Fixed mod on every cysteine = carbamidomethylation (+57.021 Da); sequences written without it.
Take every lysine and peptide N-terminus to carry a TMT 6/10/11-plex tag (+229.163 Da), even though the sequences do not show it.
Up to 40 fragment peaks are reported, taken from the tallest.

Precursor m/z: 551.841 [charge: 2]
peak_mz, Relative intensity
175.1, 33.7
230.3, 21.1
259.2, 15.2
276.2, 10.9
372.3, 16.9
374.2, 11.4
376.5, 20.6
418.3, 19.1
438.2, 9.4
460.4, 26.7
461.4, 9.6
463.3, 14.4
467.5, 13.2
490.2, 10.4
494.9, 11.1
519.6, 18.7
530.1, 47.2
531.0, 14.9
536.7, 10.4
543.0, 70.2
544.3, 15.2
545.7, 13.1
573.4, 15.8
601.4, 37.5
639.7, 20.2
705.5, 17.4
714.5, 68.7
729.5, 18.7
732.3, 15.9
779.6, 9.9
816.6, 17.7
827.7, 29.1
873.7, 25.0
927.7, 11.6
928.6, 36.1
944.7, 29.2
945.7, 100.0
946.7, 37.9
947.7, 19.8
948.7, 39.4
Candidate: GSGGLLLTR
Estimated confidence: 0.99
Modifications: only the fixed ones
Elemental formula: C45[13C]4H88N13[15N]O14
Explained intensity: 39%
Bond coverage: 6 of 8
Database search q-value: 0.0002
Protein match: D-aspartate oxidase (Ddo, Q922Z0)
Organism: Mus musculus
Precursor neutral mass: 1101.667 Da
Order taken from the database: G3-L5
Fragment matches: 175.1 y1 +R | 276.2 y2 +T | 729.5 y7 | 816.6 y8 +S | 374.2 b2 +GS | 601.4 b5 +GGL | 714.5 b6 +L | 827.7 b7 +L | 928.6 b8 +T | 372.3 y3-NH3 | 573.4 a5 | 259.2 a1 or y2-NH3 | 543.0 p-H2O++

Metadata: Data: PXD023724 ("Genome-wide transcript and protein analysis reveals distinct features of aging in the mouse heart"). In terms of species, the sample is from Mus musculus. Experimental condition: strain: Diversity Outbred; material: heart; mixed in run: 10 mice of ages 6, 12 and 18 months, both sexes. Enzymatic digestion was performed using trypsin. Tandem mass spectra were obtained on Orbitrap Fusion by means of CID fragmentation. MS2 resolution: low (0.5 m/z tolerance).